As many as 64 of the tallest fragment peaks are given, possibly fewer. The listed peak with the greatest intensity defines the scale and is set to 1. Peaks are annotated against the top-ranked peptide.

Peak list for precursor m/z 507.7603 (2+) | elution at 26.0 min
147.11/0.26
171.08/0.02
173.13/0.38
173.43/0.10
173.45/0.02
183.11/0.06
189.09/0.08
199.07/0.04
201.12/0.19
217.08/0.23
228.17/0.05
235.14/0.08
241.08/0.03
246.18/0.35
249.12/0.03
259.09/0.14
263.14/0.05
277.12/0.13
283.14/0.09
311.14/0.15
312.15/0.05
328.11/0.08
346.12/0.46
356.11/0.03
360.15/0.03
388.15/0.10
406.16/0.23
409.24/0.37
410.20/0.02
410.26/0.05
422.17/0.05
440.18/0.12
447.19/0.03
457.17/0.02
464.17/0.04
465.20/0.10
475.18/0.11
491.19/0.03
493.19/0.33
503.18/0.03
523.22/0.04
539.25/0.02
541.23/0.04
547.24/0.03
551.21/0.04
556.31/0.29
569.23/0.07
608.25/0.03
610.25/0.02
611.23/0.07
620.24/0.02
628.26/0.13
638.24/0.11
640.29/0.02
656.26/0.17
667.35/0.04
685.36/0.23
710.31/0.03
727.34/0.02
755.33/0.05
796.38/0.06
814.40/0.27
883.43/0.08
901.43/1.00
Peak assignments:
147.11  y1
173.13  a2
183.11  b2-H2O
189.09  int(SE-CO)
199.07  int(SE-H2O)
201.12  b2
217.08  int(SE)
228.17  y2-H2O
235.14  int(YV-CO)
241.08  int(EE-H2O)
246.18  y2
249.12  int(EF-CO)
259.09  int(EE)
263.14  int(YV)
277.12  int(EF)
283.14  int(FY-CO)
311.14  int(FY)
328.11  int(SEE-H2O)
346.12  int(SEE)
388.15  int(EEF-H2O)
406.16  int(EEF)
409.24  y3
422.17  int(EFY-H2O)
440.18  int(EFY)
493.19  int(SEEF)
556.31  y4
569.23  int(EEFY)
667.35  y5-H2O
685.36  y5
796.38  y6-H2O
814.40  y6
883.43  y7-H2O
901.43  y7
ID: ISEEFYVK (prob. 99%)
PTMs: none
Formula: C48H71N9O15
Calculated monoisotopic mass: 1013.5070 Da
Mass error: -0.9 ppm
Explained intensity: 80%
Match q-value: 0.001
Protein match: Nucleotide-binding protein CD630_34000 (CD630_34000, Q180P8)
Organism: Clostridioides difficile
Observed mass: 1013.506 Da
Order not fixed by the main ion series: none

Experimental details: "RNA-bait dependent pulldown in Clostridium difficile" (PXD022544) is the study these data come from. The sample derives from Clostridioides difficile 630. Sample conditions: strain: 630; material: cell lysate; extract: RNA-bait pull-down eluate (streptavidin beads). The sample was digested using trypsin. For these measurements the instrument was Orbitrap Fusion and fragmentation was done by HCD.